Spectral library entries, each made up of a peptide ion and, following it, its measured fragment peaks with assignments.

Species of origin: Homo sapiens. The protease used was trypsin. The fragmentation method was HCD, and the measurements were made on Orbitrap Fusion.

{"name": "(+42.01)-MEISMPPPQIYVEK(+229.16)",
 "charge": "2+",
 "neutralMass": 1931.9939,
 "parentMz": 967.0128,
 "data": [[102.055, 0.07, "imm E"], [146.063, 0.07, "a1"], [173.456, 0.11], [174.058, 0.25, "b1"], [195.112, 0.05, "int PP"], [225.123, 0.05], [226.118, 0.12, "int PQ"], [230.170, 0.12, "whole tag"], [294.145, 0.26], [303.100, 0.48, "b2"], [312.155, 0.34], [323.171, 0.06, "int PPQ"], [339.202, 0.06, "int PQI"], [376.275, 0.13, "y1"], [388.190, 0.05, "a3"], [416.185, 0.17, "b3"], [436.254, 0.05, "int PPQI"], [485.206, 0.44, "b4-H2O"], [503.217, 0.13, "b4"], [504.770, 0.07], [505.317, 0.18, "y2"], [533.308, 0.09, "int PPPQI"], [553.326, 0.12, "y7++"], [601.853, 0.61, "y8++"], [604.387, 0.16, "y3"], [650.379, 0.47, "y9++"], [696.373, 0.05, "int PPPQIY"], [767.450, 0.34, "y4"], [804.378, 0.05], [847.474, 0.07], [875.412, 0.09], [880.535, 0.15, "y5"], [924.479, 0.05], [1043.501, 0.08], [1105.645, 0.42, "y7"], [1202.698, 0.47, "y8"], [1299.751, 1.00, "y9"], [1430.795, 0.05, "y10"], [1517.824, 0.05, "y11"], [1633.825, 0.06]]}
P(correct): 90%

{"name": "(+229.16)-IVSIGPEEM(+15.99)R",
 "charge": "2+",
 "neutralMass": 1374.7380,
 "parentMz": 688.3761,
 "data": [[110.071, 0.02], [173.460, 0.03], [175.119, 0.03, "y1"], [230.170, 0.10, "whole tag"], [248.181, 0.03], [258.156, 0.05, "y2-CH4SO"], [315.259, 0.05, "a1"], [322.154, 0.02, "y2"], [343.254, 0.08, "b1"], [376.275, 0.02], [387.199, 0.01, "y3-CH4SO"], [442.322, 0.04, "b2"], [529.355, 0.04, "b3"], [613.358, 0.04], [614.443, 0.02, "a4"], [642.440, 0.04, "b4"], [655.879, 0.06], [656.378, 1.00, "precursor-CH4SO++"], [666.695, 0.08], [667.029, 0.07], [667.365, 0.04], [670.316, 0.03, "y6-CH4SO"], [680.865, 0.02], [699.461, 0.05, "b5"], [783.400, 0.01, "y7-CH4SO"], [870.432, 0.05, "y8-CH4SO"], [925.556, 0.03, "b7"], [934.432, 0.02, "y8"], [969.501, 0.08, "y9-CH4SO"], [1026.604, 0.02, "a8"], [1033.499, 0.02, "y9"], [1054.599, 0.06, "b8"], [1082.584, 0.03], [1153.623, 0.02], [1154.623, 0.05], [1156.630, 0.05], [1157.630, 0.06], [1198.652, 0.01], [1219.623, 0.02], [1220.629, 0.02]]}
P(correct): 99%